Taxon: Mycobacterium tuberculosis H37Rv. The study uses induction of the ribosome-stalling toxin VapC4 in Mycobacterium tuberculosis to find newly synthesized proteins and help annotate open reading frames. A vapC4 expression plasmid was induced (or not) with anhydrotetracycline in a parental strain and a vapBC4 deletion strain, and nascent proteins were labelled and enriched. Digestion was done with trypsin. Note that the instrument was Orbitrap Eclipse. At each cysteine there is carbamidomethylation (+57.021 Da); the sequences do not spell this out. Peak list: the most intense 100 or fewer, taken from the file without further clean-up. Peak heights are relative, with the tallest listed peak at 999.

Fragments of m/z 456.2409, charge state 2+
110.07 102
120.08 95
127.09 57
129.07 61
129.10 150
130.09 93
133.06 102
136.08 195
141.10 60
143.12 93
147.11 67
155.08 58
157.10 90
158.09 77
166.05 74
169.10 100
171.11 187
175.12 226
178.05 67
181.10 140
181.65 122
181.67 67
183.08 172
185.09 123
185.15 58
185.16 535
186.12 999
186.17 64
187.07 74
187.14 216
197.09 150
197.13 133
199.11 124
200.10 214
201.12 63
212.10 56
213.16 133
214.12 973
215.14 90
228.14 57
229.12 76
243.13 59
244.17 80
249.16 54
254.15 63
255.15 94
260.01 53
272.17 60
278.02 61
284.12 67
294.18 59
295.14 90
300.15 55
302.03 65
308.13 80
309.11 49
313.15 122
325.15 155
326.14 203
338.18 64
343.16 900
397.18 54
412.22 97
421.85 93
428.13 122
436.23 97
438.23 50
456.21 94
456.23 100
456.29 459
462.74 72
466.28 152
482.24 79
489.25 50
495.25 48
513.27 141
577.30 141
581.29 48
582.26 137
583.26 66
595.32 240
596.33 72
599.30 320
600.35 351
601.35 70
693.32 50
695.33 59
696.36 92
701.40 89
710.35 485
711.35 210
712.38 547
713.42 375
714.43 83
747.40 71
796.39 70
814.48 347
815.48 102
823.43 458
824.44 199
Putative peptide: AQIYAW(+3.99)R, probability 40%
Precursor neutral mass: 910.467 Da
Peaks accounted for: Imm-Y = 136.08, y1-NH3 = 158.09, y1 = 175.12, b2-NH3 = 183.08, b2 = 200.10, y4^2 = 300.15, y3 = 436.23, y4-H2O = 581.29, y4 = 599.30, y5 = 712.38